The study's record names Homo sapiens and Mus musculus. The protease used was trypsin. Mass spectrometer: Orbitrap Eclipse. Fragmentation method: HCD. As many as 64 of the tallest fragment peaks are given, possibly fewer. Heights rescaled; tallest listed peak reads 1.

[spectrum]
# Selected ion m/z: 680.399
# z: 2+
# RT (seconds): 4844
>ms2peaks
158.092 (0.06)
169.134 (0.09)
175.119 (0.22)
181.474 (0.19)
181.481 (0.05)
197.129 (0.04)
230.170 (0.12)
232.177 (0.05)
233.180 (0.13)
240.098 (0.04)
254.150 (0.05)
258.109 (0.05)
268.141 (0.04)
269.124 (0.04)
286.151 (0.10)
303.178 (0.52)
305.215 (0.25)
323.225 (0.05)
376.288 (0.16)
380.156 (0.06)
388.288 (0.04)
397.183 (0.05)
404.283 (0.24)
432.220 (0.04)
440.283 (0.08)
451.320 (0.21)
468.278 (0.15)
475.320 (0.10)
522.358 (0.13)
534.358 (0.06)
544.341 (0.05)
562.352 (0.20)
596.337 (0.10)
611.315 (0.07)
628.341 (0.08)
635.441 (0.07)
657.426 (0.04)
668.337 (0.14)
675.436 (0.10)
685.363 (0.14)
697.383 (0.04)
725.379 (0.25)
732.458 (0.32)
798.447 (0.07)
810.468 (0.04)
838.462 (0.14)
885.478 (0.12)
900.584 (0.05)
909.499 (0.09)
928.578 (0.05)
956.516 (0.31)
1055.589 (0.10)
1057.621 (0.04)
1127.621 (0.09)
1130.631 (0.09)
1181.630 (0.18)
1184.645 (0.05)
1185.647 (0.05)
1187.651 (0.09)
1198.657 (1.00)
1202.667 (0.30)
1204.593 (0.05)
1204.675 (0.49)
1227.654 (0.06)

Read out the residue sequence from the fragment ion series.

A precursor at m/z 680.399 with charge 2+ means a neutral mass of 1358.783 Da.

y series, C-terminal end first, starting from the mass of water plus a proton (19.018):
y1 175.119: +156.101 = R
y2 303.178: +128.059 = Q
y3 432.220: +129.042 = E
y5 628.341: +196.121 = a gap that fits P + V (order open)
y6 685.363: +57.022 = G
y7 798.447: +113.084 = L/I
y8 885.478: +87.031 = S
y9 956.516: +71.038 = A
What is left from the last y ion to MH+: 403.27 = V with the terminal +304.21

b series, read from the N-terminus, starting from a proton (1.007):
b1 404.283: +403.276 = V with the terminal +304.21
b2 475.320: +71.037 = A
b3 562.352: +87.032 = S
b4 675.436: +113.084 = L/I
b5 732.458: +57.022 = G
b7 928.578: +196.120 = a gap that fits P + V (order open)
b8 1057.621: +129.043 = E
End of the b ladder to MH+ - H2O: 284.16 = a gap that fits Q + R (order open)

These steps get as far as [TMTpro]-VASLG[196.120 Da]EQR, leaving the gaps open. Mass does not tell L from I, so L stands for either.

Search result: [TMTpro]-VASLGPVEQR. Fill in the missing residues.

PV accounts for the 196.120 gap (calc. 196.121).
Total: 1358.784 Da calculated, 1358.783 Da from the precursor.

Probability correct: 0.99
Fragment annotation: 158.092 is y1-17; 175.119 is y1; 254.150 is int. GPV; 286.151 is y2-17; 303.178 is y2; 305.215 is whole tag; 376.288 is a1; 404.283 is b1; 432.220 is y3; 475.320 is b2; 534.358 is a3; 544.341 is b3-18; 562.352 is b3; 611.315 is y5-17; 628.341 is y5; 657.426 is b4-18; 668.337 is y6-17; 675.436 is b4; 685.363 is y6; 732.458 is b5; 798.447 is y7; 885.478 is y8; 900.584 is a7; 928.578 is b7; 956.516 is y9; 1057.621 is b8